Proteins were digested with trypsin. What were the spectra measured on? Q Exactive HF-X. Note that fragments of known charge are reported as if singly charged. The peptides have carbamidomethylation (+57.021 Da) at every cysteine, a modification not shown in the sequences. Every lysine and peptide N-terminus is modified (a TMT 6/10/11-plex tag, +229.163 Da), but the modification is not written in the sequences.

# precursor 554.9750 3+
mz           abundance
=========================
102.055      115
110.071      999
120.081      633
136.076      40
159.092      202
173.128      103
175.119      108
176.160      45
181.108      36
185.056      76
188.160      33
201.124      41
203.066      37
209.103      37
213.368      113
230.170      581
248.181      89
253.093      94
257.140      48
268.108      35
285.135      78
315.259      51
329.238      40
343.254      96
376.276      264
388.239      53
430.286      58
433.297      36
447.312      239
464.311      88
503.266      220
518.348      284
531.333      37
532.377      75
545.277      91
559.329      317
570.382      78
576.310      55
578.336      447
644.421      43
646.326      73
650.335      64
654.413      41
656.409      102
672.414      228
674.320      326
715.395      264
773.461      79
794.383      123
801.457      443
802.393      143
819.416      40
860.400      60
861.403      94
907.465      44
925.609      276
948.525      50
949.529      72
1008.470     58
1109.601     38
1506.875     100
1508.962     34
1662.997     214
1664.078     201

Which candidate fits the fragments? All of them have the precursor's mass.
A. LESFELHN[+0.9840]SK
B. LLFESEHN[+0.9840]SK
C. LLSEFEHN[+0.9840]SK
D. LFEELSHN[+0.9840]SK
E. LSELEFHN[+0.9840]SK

Candidate E. Counting the matched b and y ions gives 6 for A, 5 for B, 6 for C, 5 for D and 9 for E.

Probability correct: 0.95
Peak assignments:
102.055  immonium E
110.071  immonium H
120.081  immonium F
185.056  int(N[+0.9840]S-H2O)
203.066  int(N[+0.9840]S)
230.170  cleaved tag
253.093  int(HN[+0.9840])
257.140  int(FH-CO)
285.135  int(FH)
315.259  a1+
343.254  b1+
376.276  y1+
430.286  b2+
531.333  a3+
559.329  b3+
578.336  y3+
644.421  a4+
672.414  b4+
715.395  y4+
773.461  a5+
801.457  b5+
948.525  b6+